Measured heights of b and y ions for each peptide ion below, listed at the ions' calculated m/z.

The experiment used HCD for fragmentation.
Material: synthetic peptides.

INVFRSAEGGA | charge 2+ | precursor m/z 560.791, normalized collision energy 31
228.134, Intensität 10000 <b2>
327.203, Intensität 2800 <b3>
397.693, Intensität 200 <y8^2>
474.271, Intensität 100 <b4>
647.311, Intensität 7202 <y7>
794.379, Intensität 9302 <y8>
893.448, Intensität 4900 <y9>
1007.490, Intensität 1600 <y10>

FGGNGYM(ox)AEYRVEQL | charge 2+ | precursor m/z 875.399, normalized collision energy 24
132.102, Intensität 400 <y1>
205.097, Intensität 1300 <b2>
260.160, Intensität 5601 <y2>
262.119, Intensität 700 <b3>
376.162, Intensität 2600 <b4>
389.203, Intensität 1700 <y3>
433.183, Intensität 1100 <b5>
488.271, Intensität 800 <y4>
596.246, Intensität 1300 <b6>
631.767, Intensität 600 <b11^2>
644.373, Intensität 5000 <y5>
681.301, Intensität 1100 <b12^2>
687.822, Intensität 500 <y11^2>
743.282, Intensität 1200 <b7>
744.843, Intensität 900 <y12^2>
745.822, Intensität 3899 <b13^2>
773.354, Intensität 2100 <y13^2>
801.865, Intensität 2500 <y14^2>
807.436, Intensität 6299 <y6>
809.851, Intensität 10000 <b14^2>
814.319, Intensität 900 <b8>
936.479, Intensität 5298 <y7>
943.361, Intensität 1300 <b9>
1007.516, Intensität 7700 <y8>
1106.425, Intensität 1000 <b10>
1154.551, Intensität 7798 <y9>
1262.526, Intensität 2200 <b11>
1317.614, Intensität 2500 <y10>
1361.594, Intensität 3301 <b12>
1374.636, Intensität 4199 <y11>
1490.637, Intensität 5000 <b13>

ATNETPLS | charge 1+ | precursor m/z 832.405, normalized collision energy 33
173.092, Intensität 900 <b2>
219.134, Intensität 1000 <y2>
287.135, Intensität 1000 <b3>
316.187, Intensität 10000 <y3>
416.178, Intensität 2600 <b4>
417.234, Intensität 2200 <y4>
517.225, Intensität 2800 <b5>
614.278, Intensität 500 <b6>

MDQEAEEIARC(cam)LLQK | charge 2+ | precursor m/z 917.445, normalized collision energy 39
147.113, Intensität 10000 <y1>
247.075, Intensität 7383 <b2>
275.171, Intensität 3076 <y2>
375.133, Intensität 8613 <b3>
504.176, Intensität 3691 <b4>
817.471, Intensität 2153 <y6>
888.508, Intensität 5078 <y7>
1001.592, Intensität 5229 <y8>
1130.635, Intensität 5845 <y9>
1259.678, Intensität 6309 <y10>
1330.715, Intensität 7847 <y11>
1459.757, Intensität 3230 <y12>
1559.719, Intensität 2000 <b13>

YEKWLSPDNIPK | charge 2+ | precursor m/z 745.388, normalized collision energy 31
147.113, Intensität 800 <y1>
244.166, Intensität 10000 <y2>
293.113, Intensität 1899 <b2>
357.250, Intensität 400 <y3>
421.208, Intensität 1600 <b3>
471.293, Intensität 1300 <y4>
567.267, Intensität 200 <b9^2>
586.320, Intensität 300 <y5>
599.335, Intensität 3701 <y10^2>
607.287, Intensität 4299 <b4>
623.809, Intensität 100 <b10^2>
663.856, Intensität 400 <y11^2>
672.335, Intensität 100 <b11^2>
683.372, Intensität 3501 <y6>
720.372, Intensität 1899 <b5>
770.404, Intensität 5801 <y7>
807.404, Intensität 1000 <b6>
883.488, Intensität 5298 <y8>
1019.483, Intensität 200 <b8>
1069.568, Intensität 4800 <y9>
1133.526, Intensität 600 <b9>
1197.663, Intensität 900 <y10>
1246.610, Intensität 1100 <b10>

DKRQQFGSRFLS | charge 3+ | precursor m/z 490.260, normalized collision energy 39
106.050, Intensität 3601 <y1>
200.619, Intensität 300 <b3^2>
219.134, Intensität 1300 <y2>
244.129, Intensität 300 <b2>
264.648, Intensität 1000 <b4^2>
328.677, Intensität 200 <b5^2>
366.202, Intensität 200 <y3>
400.230, Intensität 1000 <b3>
407.216, Intensität 200 <y7^2>
430.722, Intensität 600 <b7^2>
474.238, Intensität 200 <b8^2>
522.303, Intensität 600 <y4>
528.289, Intensität 1300 <b4>
552.289, Intensität 2200 <b9^2>
609.336, Intensität 2000 <y5>
613.325, Intensität 2900 <y10^2>
625.823, Intensität 400 <b10^2>
656.347, Intensität 900 <b5>
666.357, Intensität 10000 <y6>
677.373, Intensität 500 <y11^2>
682.365, Intensität 600 <b11^2>
813.425, Intensität 3501 <y7>
941.484, Intensität 400 <y8>
1069.542, Intensität 200 <y9>

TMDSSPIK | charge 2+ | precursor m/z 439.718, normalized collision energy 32
147.113, Intensität 1300 <y1>
233.095, Intensität 900 <b2>
260.197, Intensität 300 <y2>
348.122, Intensität 300 <b3>
357.250, Intensität 2200 <y3>
389.194, Intensität 200 <y7^2>
444.282, Intensität 600 <y4>
531.314, Intensität 2700 <y5>
646.341, Intensität 10000 <y6>
777.381, Intensität 2200 <y7>

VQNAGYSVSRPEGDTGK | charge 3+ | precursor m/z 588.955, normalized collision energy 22
228.134, Intensität 2200 <b2>
305.182, Intensität 200 <y3>
342.177, Intensität 400 <b3>
413.214, Intensität 400 <b4>
566.783, Intensität 500 <y11^2>
648.315, Intensität 300 <y12^2>
676.826, Intensität 2100 <y13^2>
712.344, Intensität 1400 <y14^2>
769.366, Intensität 10000 <y15^2>
833.395, Intensität 500 <y16^2>

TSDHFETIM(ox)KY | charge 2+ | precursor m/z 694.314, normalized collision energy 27
182.081, Intensität 700 <y1>
189.087, Intensität 600 <b2>
304.114, Intensität 200 <b3>
310.176, Intensität 7798 <y2>
409.669, Intensität 200 <b7^2>
441.173, Intensität 3301 <b4>
457.212, Intensität 4299 <y3>
466.211, Intensität 500 <b8^2>
539.729, Intensität 800 <b9^2>
542.760, Intensität 4099 <y8^2>
570.296, Intensität 800 <y4>
588.241, Intensität 3101 <b5>
600.274, Intensität 2800 <y9^2>
603.777, Intensität 2200 <b10^2>
643.790, Intensität 2100 <y10^2>
671.343, Intensität 2700 <y5>
717.284, Intensität 3999 <b6>
818.332, Intensität 4099 <b7>
931.416, Intensität 5898 <b8>
947.454, Intensität 3501 <y7>
1078.451, Intensität 10000 <b9>
1084.513, Intensität 700 <y8>
1199.540, Intensität 600 <y9>
1206.546, Intensität 300 <b10>